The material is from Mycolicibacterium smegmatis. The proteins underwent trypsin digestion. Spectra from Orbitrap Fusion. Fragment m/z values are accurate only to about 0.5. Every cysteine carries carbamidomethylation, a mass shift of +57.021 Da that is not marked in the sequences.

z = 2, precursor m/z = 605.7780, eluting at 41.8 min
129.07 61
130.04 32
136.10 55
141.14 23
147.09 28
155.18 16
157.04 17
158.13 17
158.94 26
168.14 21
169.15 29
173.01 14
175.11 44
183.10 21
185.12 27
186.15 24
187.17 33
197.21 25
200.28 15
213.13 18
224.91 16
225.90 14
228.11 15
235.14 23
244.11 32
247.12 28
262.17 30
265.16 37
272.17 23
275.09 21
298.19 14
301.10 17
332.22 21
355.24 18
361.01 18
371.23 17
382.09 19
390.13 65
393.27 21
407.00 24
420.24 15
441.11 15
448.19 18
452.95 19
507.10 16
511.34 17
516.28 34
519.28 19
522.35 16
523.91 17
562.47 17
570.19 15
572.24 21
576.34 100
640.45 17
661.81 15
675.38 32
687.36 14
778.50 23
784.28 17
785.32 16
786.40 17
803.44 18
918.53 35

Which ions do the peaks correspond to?
175.11 = y1, 262.17 = y2, 576.34 = y4, 675.38 = y5, 803.44 = y6, 918.53 = y7, 244.11 = y2-H2O, 786.40 = y6-NH3, 275.09 = b2-H2O, 265.16 = a2, 390.13 = b3-H2O or y3, 136.10 = imm Y

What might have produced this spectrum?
{"EYDQVWQSR": "99%"}

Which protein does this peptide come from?
Coproporphyrin III ferrochelatase (cpfC, A0QX29), residues 215 to 223.

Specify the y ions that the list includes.
y1, y2, y4, y5, y6 and y7.

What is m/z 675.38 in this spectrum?
At m/z 675.38: y5, corresponding to the last 5 residues (VWQSR), charge 1+.

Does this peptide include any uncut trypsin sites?
There are none.